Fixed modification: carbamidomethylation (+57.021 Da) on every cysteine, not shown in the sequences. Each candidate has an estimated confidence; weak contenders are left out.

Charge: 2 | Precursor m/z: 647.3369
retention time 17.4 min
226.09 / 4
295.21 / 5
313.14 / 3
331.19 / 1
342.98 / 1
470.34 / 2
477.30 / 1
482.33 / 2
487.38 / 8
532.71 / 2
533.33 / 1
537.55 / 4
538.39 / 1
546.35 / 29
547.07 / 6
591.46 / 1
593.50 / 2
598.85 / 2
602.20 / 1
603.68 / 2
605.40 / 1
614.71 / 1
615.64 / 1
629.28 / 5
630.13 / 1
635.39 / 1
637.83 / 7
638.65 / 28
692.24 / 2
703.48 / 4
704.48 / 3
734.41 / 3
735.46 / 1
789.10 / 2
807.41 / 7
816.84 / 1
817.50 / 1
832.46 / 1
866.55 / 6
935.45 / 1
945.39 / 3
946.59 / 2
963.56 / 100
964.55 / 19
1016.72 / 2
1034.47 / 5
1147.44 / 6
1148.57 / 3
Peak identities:
- 487.38: y4
- 703.48: y6 +TD
- 866.55: y7 +Y
- 963.56: y8 +P
- 546.35: y9 2+ +K
- 807.41: b7
- 935.45: b8 +Q
- 1034.47: b9 +V
- 537.55: y9-H2O 2+
- 313.14: b3-H2O
- 638.65: prec-H2O 2+
- 704.48: y6 13C
- 964.55: y8 13C
Interpretation: SDKPYTDQVIK
Estimated probability: 0.99
PTMs: none
Precursor mass error: -1.5 ppm
Matched intensity: 73%
From protein: Peptidyl-prolyl cis-trans isomerase (FXB42_05955, A0A5D0WRC7)
Organism: Acetobacterium wieringae
Order not shown by the fragments: S1-D2, T6-D7, I10-K11

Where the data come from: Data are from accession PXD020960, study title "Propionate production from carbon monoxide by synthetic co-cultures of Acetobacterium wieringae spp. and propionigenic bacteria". The study covers Acetobacterium wieringae and Anaerotignum neopropionicum DSM 3847. Recorded for this sample: strain: Acetobacterium wieringae strain JM + Anaerotignum neopropionicum DSM 3847; material: cell pellet; treatment: carbon monoxide with 20 mM acetate; medium: basal medium with 1 mM formate, 0.1 g/L yeast extract, 20 mM acetate, CO/N2/CO2 (50:30:20) headspace; time: day 15; extract: SDS lysate, in-gel trypsin digest; fraction: gel slice 2. The peptides come from proteins digested with trypsin. Setup: LTQ Orbitrap, CID. Fragment m/z values are accurate only to about 0.5.